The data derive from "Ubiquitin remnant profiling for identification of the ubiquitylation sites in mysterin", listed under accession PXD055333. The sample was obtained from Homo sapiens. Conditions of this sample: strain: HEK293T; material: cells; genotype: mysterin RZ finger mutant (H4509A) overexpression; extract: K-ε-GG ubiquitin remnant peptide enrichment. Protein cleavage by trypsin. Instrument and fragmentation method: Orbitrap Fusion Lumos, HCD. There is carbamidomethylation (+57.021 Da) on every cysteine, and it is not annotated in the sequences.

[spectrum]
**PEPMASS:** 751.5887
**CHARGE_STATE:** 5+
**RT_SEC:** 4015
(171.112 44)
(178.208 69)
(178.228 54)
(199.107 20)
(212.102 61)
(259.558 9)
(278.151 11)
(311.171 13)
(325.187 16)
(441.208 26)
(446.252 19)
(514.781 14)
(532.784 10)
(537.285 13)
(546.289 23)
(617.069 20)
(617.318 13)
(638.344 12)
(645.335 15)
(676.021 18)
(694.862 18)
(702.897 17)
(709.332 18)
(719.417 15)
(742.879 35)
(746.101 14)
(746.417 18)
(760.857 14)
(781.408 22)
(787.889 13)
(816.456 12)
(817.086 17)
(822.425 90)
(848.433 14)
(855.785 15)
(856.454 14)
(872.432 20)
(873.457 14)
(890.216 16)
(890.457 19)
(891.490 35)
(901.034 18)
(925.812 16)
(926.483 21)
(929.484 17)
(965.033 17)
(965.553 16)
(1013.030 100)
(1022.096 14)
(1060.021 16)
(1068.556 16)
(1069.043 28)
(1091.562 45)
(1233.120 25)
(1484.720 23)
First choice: TPPPGGVK[+114.0429]MPNVPNTQPAIMKPTEEHPAYTQIAK
Confidence: 60%
Next best: another sequence or form (prob. 40%)
Matched peaks:
* 891.490 = y8
* 446.252 = y8++
* 514.781 = y9++ +H
* 1484.720 = y13
* 742.879 = y13++
* 872.432 = y15++ +MK
* 1013.030 = y18++ +PAI
* 1233.120 = y22++
* 822.425 = y22+++
* 925.812 = y25+++ +PNV
* 199.107 = b2 +TP
* 645.335 = b12++
* 1068.556 = y19-NH3++
* 278.151 = b3-H2O
* 171.112 = a2
* 212.102 = PGG internal
* 311.171 = PNV internal
* 441.208 = PNTQ internal